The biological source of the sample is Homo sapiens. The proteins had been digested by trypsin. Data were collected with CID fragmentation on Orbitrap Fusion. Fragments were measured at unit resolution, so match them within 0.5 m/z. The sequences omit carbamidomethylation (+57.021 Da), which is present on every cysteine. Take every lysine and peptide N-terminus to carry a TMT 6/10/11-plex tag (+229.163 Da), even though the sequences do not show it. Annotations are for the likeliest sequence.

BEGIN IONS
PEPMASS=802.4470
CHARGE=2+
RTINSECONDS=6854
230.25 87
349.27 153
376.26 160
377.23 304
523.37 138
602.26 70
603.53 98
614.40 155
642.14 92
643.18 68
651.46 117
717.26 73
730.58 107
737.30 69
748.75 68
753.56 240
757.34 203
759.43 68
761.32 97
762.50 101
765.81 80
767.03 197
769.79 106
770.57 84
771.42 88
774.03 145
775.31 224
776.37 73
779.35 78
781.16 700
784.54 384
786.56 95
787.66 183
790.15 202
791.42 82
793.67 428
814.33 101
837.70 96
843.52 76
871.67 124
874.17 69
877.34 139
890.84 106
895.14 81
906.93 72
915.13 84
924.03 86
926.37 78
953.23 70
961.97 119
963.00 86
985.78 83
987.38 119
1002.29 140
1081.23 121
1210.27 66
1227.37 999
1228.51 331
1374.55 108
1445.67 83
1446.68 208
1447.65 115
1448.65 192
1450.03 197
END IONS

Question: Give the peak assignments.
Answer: y1 +K = 376.26, y2 +F = 523.37, y3 +Q = 651.46, y4 +Y = 814.33, y5 +T = 915.13, y6 +S = 1002.29, y8 +PQ = 1227.37, y8++ = 614.40, b1 +F = 377.23, b3 +PQ = 602.26, b5 +ST = 790.15, b6 +Y = 953.23, b7 +Q = 1081.23, a1 = 349.27, p-H2O++ = 793.67

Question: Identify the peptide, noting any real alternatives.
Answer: FPQSTYQFK
Confidence: very high, 99%
Other candidates: nothing close

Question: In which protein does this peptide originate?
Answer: Cadherin-6 (CDH6, P55285), residues 268 to 276.

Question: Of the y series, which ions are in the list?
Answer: y1, y2, y3, y4, y5, y6 and y8.

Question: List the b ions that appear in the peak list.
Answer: b1, b3, b5, b6 and b7.

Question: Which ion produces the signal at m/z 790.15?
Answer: At m/z 790.15 the ion is b5, which denotes the first 5 residues (FPQST), charge 1+.